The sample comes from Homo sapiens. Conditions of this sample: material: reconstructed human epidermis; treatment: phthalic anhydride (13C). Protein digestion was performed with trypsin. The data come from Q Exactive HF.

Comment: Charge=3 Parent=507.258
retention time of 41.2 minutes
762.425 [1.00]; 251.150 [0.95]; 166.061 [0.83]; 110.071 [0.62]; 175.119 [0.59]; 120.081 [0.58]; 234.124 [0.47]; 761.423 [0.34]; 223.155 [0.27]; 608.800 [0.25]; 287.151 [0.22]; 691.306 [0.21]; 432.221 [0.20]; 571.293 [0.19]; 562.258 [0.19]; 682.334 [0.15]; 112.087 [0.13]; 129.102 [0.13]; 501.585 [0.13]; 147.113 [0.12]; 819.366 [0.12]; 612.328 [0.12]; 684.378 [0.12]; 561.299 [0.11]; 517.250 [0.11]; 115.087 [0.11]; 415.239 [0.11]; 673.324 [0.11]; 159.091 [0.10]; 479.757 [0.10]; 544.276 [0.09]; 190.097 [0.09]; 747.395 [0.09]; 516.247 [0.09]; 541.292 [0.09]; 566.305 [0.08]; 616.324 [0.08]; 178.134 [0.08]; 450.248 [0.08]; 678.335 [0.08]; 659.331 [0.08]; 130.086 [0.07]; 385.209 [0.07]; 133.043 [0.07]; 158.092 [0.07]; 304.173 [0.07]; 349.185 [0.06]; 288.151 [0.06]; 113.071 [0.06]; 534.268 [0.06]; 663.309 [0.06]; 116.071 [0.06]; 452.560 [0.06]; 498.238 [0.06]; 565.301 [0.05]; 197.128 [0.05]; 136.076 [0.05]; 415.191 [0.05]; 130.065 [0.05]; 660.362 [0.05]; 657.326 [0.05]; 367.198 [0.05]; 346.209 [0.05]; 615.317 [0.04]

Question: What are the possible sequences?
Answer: FREEEQLRQER (very strong)

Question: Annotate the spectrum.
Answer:
175.119	y1
432.221	y3
415.239	y6++
479.757	y7++
544.276	y8++
304.173	b2
562.258	b4
691.306	b5
819.366	b6
608.800	b9++
673.324	b10++
158.092	y1-NH3
415.191	y3-NH3
571.293	y4-NH3
684.378	y5-NH3
678.335	y10-NH3++
287.151	b2-NH3
534.268	a4
663.309	a5
501.585	precursor-NH3+++
112.087	imm(R-NH3)
120.081	imm(F)

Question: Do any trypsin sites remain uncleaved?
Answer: Yes, 2: after R2 and R8.